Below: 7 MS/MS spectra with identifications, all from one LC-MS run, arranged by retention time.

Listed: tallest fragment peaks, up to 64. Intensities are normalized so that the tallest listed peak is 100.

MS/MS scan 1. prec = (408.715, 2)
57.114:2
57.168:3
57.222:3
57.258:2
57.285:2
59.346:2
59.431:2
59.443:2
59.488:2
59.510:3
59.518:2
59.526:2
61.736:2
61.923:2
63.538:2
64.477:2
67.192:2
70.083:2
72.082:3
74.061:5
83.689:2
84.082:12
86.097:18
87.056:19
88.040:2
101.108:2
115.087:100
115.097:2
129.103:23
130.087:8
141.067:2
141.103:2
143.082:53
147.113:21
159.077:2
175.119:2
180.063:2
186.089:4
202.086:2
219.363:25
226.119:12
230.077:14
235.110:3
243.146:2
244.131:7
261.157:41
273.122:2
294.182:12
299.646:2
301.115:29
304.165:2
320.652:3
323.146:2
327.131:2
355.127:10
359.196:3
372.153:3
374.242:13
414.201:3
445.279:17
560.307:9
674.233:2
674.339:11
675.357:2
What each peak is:
147.113: y1 +K
261.157: y2 +N
374.242: y3 +I
445.279: y4 +A
560.307: y5 +D
143.082: b2 +AA
372.153: b4 +ND
129.103: y1-H2O
130.087: y1-NH3
243.146: y2-H2O
244.131: y2-NH3
355.127: b4-NH3
115.087: a2
186.089: internal-AN
230.077: internal-ND
301.115: internal-AND
414.201: internal-NDAI
84.082: imm(K-NH3)
86.097: imm(L/I)
87.056: imm(N)
88.040: imm(D)
101.108: imm(K)
Top hit: AANDAINK
Certainty: confident
Could also be: none in contention
Share of listed intensity explained: 74%
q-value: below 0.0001

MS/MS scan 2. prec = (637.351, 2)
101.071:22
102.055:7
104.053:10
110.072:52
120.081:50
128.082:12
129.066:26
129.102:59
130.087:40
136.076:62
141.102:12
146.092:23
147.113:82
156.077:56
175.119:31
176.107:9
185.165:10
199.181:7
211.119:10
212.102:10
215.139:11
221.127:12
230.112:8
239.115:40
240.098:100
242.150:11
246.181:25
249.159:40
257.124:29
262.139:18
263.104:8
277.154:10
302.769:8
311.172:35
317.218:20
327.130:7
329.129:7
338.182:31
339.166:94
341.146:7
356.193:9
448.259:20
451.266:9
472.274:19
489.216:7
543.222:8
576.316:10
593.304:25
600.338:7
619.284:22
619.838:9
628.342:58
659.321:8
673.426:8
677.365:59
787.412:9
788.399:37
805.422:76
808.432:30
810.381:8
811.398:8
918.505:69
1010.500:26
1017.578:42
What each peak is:
147.113: y1 +K
246.181: y2 +V
317.218: y3 +A
448.259: y4 +M
576.316: y5 +Q
677.365: y6 +T
805.422: y7 +Q
918.505: y8 +I
1017.578: y9 +V
257.124: b2 +QQ
356.193: b3 +V
129.102: y1-H2O
130.087: y1-NH3
787.412: y7-H2O
788.399: y7-NH3
239.115: b2-H2O
240.098: b2-NH3
338.182: b3-H2O
339.166: b3-NH3
451.266: b4-H2O
808.432: b7-H2O
1010.500: b9-H2O
101.071: a1
628.342: p-H2O++
212.102: internal-QT-H2O
230.112: internal-QT
242.150: internal-IQ
489.216: internal-QTQM
104.053: imm(M)
Top hit: QQVIQTQMAVK
Certainty: confident
Could also be: none in contention
Share of listed intensity explained: 61%
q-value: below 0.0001

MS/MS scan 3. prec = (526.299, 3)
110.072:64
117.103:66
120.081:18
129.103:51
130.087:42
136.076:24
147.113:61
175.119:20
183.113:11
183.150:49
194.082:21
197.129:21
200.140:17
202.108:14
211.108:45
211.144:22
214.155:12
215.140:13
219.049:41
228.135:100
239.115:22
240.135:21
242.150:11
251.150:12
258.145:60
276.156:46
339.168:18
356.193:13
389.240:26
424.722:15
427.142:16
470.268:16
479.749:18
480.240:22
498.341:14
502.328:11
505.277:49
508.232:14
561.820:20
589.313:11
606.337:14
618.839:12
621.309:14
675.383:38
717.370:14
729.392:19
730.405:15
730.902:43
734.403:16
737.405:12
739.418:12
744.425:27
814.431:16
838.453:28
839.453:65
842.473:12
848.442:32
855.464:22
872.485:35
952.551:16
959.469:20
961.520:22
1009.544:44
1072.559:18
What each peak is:
147.113: y1 +K
276.156: y2 +E
389.240: y3 +I
502.328: y4 +L
744.425: y6 +NQ
872.485: y7 +Q
1009.544: y8 +H
505.277: y8++
561.820: y9++ +I
618.839: y10++ +N
675.383: y11++ +L
739.418: y12++ +Q
228.135: b2 +VQ
129.103: y1-H2O
130.087: y1-NH3
258.145: y2-H2O
855.464: y7-NH3
730.405: y12-H2O++
730.902: y12-NH3++
211.108: b2-NH3
200.140: a2
214.155: internal-QL-CO
242.150: internal-QL
251.150: internal-IH
356.193: internal-QLN
110.072: imm(H)
Top hit: VQLNIHQNQLIEK
Certainty: confident
Could also be: none in contention
Share of listed intensity explained: 52%
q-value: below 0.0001

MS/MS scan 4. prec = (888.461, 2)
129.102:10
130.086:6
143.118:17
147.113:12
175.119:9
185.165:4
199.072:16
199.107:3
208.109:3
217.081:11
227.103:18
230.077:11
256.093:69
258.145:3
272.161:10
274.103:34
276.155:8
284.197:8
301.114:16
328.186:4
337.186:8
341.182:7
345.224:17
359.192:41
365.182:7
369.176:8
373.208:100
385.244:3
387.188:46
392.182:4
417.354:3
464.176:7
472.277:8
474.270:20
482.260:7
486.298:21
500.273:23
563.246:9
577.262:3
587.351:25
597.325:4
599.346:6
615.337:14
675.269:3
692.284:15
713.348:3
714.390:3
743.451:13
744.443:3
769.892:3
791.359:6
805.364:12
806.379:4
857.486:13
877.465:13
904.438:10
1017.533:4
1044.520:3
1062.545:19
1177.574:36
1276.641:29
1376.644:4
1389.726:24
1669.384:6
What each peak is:
147.113: y1 +K
276.155: y2 +E
373.208: y3 +P
486.298: y4 +I
615.337: y5 +E
877.465: y7 +YV
1062.545: y9 +GQ
1177.574: y10 +D
1276.641: y11 +V
1389.726: y12 +L
217.081: b2 +DT
274.103: b3 +G
387.188: b4 +I
500.273: b5 +L
599.346: b6 +V
129.102: y1-H2O
130.086: y1-NH3
258.145: y2-H2O
597.325: y5-H2O
199.072: b2-H2O
256.093: b3-H2O
369.176: b4-H2O
482.260: b5-H2O
359.192: a4
472.277: a5
199.107: internal-PE-CO
227.103: internal-PE
272.161: internal-TGI
284.197: internal-GIL
301.114: internal-DGQ
328.186: internal-LVD
385.244: internal-TGIL
392.182: internal-YVE
464.176: internal-DGQY
Top hit: DTGILVDGQYVEIPEK
Certainty: confident
Could also be: none in contention
Share of listed intensity explained: 72%
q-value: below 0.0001

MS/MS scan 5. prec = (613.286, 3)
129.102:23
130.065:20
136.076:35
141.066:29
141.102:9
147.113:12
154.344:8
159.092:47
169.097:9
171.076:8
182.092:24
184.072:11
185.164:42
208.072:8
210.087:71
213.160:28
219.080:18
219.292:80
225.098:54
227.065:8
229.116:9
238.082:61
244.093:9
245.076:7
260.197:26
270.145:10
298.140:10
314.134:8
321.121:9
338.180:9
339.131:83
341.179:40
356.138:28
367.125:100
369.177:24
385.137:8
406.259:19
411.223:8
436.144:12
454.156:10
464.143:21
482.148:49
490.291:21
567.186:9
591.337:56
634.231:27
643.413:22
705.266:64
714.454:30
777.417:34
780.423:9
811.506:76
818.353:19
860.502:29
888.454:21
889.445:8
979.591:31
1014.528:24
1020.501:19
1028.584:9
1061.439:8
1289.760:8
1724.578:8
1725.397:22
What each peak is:
147.113: y1 +K
260.197: y2 +L
490.291: y4 +TE
591.337: y5 +T
777.417: y6 +W
1020.501: y8 +DQ
225.098: b2 +SH
356.138: b3 +M
634.231: b5 +YD
705.266: b6 +A
818.353: b7 +L
1061.439: b9 +DQ
129.102: y1-H2O
888.454: y7-NH3
136.076: imm(Y)
159.092: imm(W)
Top hit: SHMYDALDQWTTELK
Certainty: confident
Could also be: none in contention
Share of listed intensity explained: 30%
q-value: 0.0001
Looks chimeric with: VLISHPNVPAPALELLR, 3+, precursor 613.70. Ions: b2 213.160, y5 643.413, y6 714.454, y7 811.506, b8 860.502, y9 979.591, b10 1028.584, y12 1289.760

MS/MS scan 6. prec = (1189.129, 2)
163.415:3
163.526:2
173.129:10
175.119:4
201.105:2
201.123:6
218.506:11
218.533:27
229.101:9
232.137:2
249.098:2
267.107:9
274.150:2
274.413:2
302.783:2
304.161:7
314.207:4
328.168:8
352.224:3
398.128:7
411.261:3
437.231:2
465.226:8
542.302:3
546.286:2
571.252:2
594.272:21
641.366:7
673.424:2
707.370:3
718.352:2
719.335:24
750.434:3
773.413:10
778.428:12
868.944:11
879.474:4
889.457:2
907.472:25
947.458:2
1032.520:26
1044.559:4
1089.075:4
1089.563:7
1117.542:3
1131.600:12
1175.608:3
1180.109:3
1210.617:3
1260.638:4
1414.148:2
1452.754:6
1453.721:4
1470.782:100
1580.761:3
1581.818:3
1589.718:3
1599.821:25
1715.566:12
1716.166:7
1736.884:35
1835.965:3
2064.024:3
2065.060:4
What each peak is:
175.119: y1 +R
304.161: y2 +E
546.286: y4 +LE
773.413: y7 +GAV
1044.559: y10 +SAL
1131.600: y11 +S
1260.638: y12 +E
1470.782: y14 +PL
1599.821: y15 +E
1736.884: y16 +H
868.944: y16++
1835.965: y17 +V
2064.024: y19 +PM
1032.520: y19++
1089.075: y20++ +L
201.123: b2 +SI
314.207: b3 +L
411.261: b4 +P
542.302: b5 +M
641.366: b6 +V
778.428: b7 +H
907.472: b8 +E
1452.754: y14-H2O
1581.818: y15-H2O
889.457: b8-H2O
173.129: a2
750.434: a7
879.474: a8
1180.109: p-H2O++
201.105: internal-PM-CO
229.101: internal-PM
249.098: internal-HE-H2O
267.107: internal-HE
328.168: internal-PMV
465.226: internal-PMVH
594.272: internal-PMVHE
Top hit: SILPMVHEPLESSALGAVLEER
Certainty: confident
Could also be: none in contention
Share of listed intensity explained: 73%
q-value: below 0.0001

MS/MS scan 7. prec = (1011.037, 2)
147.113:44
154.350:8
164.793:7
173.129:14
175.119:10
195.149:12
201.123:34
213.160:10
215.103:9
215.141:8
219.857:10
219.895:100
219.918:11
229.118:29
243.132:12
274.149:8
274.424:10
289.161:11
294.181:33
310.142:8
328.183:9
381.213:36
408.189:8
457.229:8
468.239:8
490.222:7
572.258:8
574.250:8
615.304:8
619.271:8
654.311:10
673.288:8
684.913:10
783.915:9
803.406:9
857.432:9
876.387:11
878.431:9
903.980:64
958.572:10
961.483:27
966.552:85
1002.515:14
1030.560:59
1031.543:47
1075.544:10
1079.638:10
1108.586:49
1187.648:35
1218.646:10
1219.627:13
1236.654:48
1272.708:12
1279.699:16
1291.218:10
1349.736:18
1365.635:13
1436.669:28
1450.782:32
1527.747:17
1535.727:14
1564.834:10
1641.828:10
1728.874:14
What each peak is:
147.113: y1 +K
294.181: y2 +F
381.213: y3 +S
1108.586: y9
1236.654: y10 +Q
1349.736: y11 +I
1450.782: y12 +T
1564.834: y13 +N
903.980: y15++ +LE
961.483: y16++ +D
215.103: b2 +VD
328.183: b3 +L
457.229: b4 +E
1527.747: b13
1218.646: y10-H2O
1219.627: y10-NH3
654.311: b6-H2O
1002.515: p-NH3++
Top hit: VDLENTIQSLREELSFK
Certainty: confident
Could also be: none in contention
Share of listed intensity explained: 36%
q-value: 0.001

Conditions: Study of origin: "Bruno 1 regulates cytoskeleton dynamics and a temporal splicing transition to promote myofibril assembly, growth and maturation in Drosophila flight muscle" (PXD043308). Sample source (organism): Drosophila melanogaster. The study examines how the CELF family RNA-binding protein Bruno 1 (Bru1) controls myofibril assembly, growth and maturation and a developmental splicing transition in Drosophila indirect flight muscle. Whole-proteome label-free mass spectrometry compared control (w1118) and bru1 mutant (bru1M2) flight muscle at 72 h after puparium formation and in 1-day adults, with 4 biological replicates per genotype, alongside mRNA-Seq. Sample conditions: material: flight muscle. Peptides were produced with trypsin as the protease. These are HCD spectra acquired on Q Exactive HF.